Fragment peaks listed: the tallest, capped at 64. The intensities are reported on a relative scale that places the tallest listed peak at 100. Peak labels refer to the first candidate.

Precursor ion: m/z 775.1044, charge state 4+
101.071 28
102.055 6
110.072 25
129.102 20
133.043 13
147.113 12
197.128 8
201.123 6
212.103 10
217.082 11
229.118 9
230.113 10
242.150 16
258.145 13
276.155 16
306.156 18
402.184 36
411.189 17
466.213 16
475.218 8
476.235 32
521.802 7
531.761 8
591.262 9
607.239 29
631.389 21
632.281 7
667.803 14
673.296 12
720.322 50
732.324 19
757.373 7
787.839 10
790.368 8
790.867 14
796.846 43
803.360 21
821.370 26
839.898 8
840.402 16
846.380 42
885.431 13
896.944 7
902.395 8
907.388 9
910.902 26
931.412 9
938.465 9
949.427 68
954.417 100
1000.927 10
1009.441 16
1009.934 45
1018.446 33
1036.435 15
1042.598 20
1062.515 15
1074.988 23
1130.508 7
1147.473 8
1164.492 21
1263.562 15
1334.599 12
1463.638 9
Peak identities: 101.071 immonium Q; 102.055 immonium E; 129.102 y1-H2O+; 133.043 immonium C(cam); 147.113 y1+; 201.123 internal DL-CO; 212.103 internal TQ-H2O; 217.082 internal ES; 229.118 internal DL; 230.113 internal TQ; 242.150 internal QL; 258.145 y2-H2O+; 276.155 y2+; 402.184 b7-H2O++; 411.189 b7++; 466.213 b8-H2O++; 475.218 b8++; 476.235 y4+; 531.761 b9++; 591.262 y5+; 607.239 b5+; 632.281 y10++; 667.803 y11++; 720.322 b6+; 732.324 y12++; 757.373 b7-CH4SO+; 787.839 y13-H2O++; 796.846 y13++; 803.360 b7-H2O+; 821.370 b7+; 846.380 y14++; 885.431 b8-CH4SO+; 902.395 y15-NH3++; 907.388 y7+; 910.902 y15++; 931.412 b8-H2O+; 949.427 b8+; 954.417 y16++; 1009.441 y17-H2O++; 1009.934 y17-NH3++; 1018.446 y17++; 1036.435 y8+; 1062.515 b9+; 1074.988 y18++; 1130.508 y19-NH3++; 1147.473 y9-NH3+; 1164.492 y9+; 1263.562 y10+; 1334.599 y11+; 1463.638 y12+
Sequences that fit:
1) KM[+15.9949]ESDLTQLQSEVEEAVQEC[+57.0215]RN[+0.9840]AEEK | 0.98
Modified residues: oxidation on M2, carbamidomethylation on C20 and deamidation on N22; Bond coverage: 19 of 25; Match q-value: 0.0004; Protein match: Myosin-6 (MYH6, P13533); Protein's organism: Homo sapiens; Observed mass: 3096.388 Da; Order not shown by the fragments: K1-D5, C20-R21, A23-E24

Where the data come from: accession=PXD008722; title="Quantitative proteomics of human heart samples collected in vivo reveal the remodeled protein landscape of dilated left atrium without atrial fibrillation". Material from Homo sapiens was analysed. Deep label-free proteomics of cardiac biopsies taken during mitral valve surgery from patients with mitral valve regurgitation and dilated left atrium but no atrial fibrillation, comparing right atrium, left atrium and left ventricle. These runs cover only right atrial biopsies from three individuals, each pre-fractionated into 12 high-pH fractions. Conditions of this sample: material: right atrium biopsy; clinical group: mitral valve regurgitation; fraction: 7. The protein sample was treated with trypsin for digestion. Instrument used: Q Exactive. Fragmentation used: HCD.